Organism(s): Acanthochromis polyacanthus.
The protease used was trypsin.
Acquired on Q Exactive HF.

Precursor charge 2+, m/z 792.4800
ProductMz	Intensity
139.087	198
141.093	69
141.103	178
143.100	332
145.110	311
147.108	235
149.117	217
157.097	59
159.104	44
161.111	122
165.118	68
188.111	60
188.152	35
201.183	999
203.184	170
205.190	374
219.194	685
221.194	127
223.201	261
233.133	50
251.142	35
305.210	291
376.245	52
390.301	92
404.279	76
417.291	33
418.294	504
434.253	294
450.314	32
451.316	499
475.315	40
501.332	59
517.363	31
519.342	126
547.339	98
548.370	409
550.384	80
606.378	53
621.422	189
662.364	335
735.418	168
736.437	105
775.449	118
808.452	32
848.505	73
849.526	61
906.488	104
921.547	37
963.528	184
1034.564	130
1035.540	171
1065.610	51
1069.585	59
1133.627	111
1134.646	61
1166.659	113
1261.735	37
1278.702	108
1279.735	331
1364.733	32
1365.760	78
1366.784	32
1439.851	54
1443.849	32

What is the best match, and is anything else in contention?
[iTRAQ8plex]-LTSEIDAVK[iTRAQ8plex]
Probability: 99%

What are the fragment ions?
ion	m/z
b1	418.29
y1	451.32
tag ion	305.21
y3	621.42
b6	963.53
b4	735.42
b7	1034.56
b2	519.34
y8	1166.66
b8	1133.63
y4	736.44
a1	390.30
y2	550.38
b5	848.51
y5	849.53
b2-H2O	501.33
b3	606.38
y7	1065.61
Apparently also in the isolation window: [iTRAQ8plex]-ELDIMEPK[iTRAQ8plex], charge 2, m/z 791.95; its peaks: b2 547.34, y2 548.37, b3 662.36, b4 775.45, y4 808.45, b5 906.49